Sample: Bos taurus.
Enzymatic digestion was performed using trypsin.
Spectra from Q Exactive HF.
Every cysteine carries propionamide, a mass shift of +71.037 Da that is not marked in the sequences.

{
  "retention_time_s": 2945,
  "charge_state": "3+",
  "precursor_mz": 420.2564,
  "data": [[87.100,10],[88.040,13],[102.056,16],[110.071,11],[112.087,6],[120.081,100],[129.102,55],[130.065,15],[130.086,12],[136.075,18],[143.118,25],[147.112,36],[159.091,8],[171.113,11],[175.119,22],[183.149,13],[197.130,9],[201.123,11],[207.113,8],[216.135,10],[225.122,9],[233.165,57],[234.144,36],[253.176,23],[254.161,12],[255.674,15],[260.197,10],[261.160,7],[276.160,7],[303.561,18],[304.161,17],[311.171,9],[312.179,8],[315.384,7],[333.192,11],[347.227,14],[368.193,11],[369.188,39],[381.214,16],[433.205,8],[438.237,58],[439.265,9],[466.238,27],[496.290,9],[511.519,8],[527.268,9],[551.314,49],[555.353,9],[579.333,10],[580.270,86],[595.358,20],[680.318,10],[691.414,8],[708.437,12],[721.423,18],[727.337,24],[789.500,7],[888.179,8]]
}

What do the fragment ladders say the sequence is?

For precursor m/z 420.2564 and charge 3+: neutral mass 1257.747 Da.

The y ions, taken from the C-terminus, build up from water plus a proton (19.018):
y1 147.112: +128.094 = K
y2 234.144: +87.032 = S
y3 381.214: +147.070 = F
y4 438.237: +57.023 = G
y5 551.314: +113.077 = L/I
y7 721.423: +170.109 = a gap, perhaps A + V, or G + L/I
Subtract the last y ion from the whole peptide (MH+): 537.33 = a gap that this step does not resolve

b ions read from the N-terminal end; the starting point is a proton (1.007):
b? 439.265: +438.258 = a gap that this step does not resolve
b? 595.358: +156.093 = a gap, perhaps R, or G + V
b? 708.437: +113.079 = L/I

From b 439.265, y 721.423 and the neutral mass: 99.07 = V
From b 595.358, y 721.423 and the neutral mass: 57.02 = G

The steps fix [438.258 Da]VGLLGFSK, where a mass stands for residues that they leave open. Mass does not tell L from I, so L stands for either.

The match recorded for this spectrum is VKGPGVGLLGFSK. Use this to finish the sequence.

VKGPG accounts for the 438.258 gap (calc. 438.259).
The whole peptide comes to 1257.745 Da, against 1257.747 measured.

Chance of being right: 99%
Assigned peaks:
mz,ion
120.081,Imm-F
438.237,y4
129.102,y1-H2O
551.314,y5
234.144,y2
147.112,y1
595.358,b7
721.423,y7
381.214,y3
708.437,b8
130.086,y1-NH3
216.135,y2-H2O
439.265,b5
311.171,internal GPGV
691.414,b8-NH3
276.160,y5²⁺
261.160,b6-NH3²⁺